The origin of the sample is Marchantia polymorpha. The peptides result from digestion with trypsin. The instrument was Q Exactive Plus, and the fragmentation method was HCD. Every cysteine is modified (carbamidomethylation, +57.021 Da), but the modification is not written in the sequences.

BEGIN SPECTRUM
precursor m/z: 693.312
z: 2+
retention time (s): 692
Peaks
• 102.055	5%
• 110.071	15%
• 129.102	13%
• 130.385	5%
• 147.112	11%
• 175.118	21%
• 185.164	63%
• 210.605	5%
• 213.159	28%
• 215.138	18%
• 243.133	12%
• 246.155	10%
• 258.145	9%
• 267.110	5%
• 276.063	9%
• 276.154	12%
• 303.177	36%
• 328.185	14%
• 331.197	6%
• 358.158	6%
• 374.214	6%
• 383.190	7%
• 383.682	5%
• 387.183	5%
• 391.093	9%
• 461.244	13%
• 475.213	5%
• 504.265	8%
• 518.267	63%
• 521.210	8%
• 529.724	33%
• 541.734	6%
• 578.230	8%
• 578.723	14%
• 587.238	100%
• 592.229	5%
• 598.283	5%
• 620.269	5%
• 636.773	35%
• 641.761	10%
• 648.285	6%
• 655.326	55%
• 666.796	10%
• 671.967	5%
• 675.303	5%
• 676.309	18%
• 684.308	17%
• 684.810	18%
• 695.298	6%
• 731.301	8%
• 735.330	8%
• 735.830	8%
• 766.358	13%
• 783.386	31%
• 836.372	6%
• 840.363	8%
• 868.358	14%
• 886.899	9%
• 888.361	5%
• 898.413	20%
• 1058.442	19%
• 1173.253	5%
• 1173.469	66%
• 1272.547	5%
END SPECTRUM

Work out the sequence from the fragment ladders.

Neutral mass 1384.609 Da (precursor m/z 693.312, 2+).

With water plus a proton (19.018) as the starting point, the y ladder from the C-terminus reads:
y1 175.118: +156.100 = R
y2 246.155: +71.037 = A
y3 374.214: +128.059 = Q
y4 461.244: +87.030 = S
y5 518.267: +57.023 = G
y6 655.326: +137.059 = H
y7 783.386: +128.060 = Q
y8 898.413: +115.027 = D
y9 1058.442: +160.029 = C(+57.02)
y10 1173.469: +115.027 = D
y11 1272.547: +99.078 = V
Last y -> MH+ (whole peptide): 113.07 = L/I

b-ion ladder, read starting at the N-terminus, from a single proton (1.007):
b2 213.159: +212.152 = a gap, perhaps L/I + V
b3 328.185: +115.026 = D
b? 731.301: +403.116 = a stretch that the mass alone does not identify
b? 868.358: +137.057 = H

Calculated mass 1384.615 Da; matched peptide LVDCDQHGSQAR. The masses do not tell L from I, so that choice is not read from the ladders.

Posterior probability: 99%
Labelled peaks: 110.07 [imm(H)] | 175.12 [y1] | 185.16 [a2] | 213.16 [b2] | 246.16 [y2] | 276.06 [internal DC] | 328.19 [b3] | 374.21 [y3] | 383.19 [y7-H2O++] | 383.68 [y7-NH3++] | 391.09 [internal DCD] | 461.24 [y4] | 518.27 [y5] | 521.21 [y9-NH3++] | 529.72 [y9++] | 578.23 [y10-H2O++] | 578.72 [y10-NH3++] | 587.24 [y10++] | 636.77 [y11++] | 655.33 [y6] | 684.31 [p-H2O++] | 684.81 [p-H2O++ M+1] | 731.30 [b6] | 766.36 [y7-NH3] | 783.39 [y7] | 840.36 [a7] | 868.36 [b7] | 898.41 [y8] | 1058.44 [y9] | 1173.47 [y10] | 1272.55 [y11]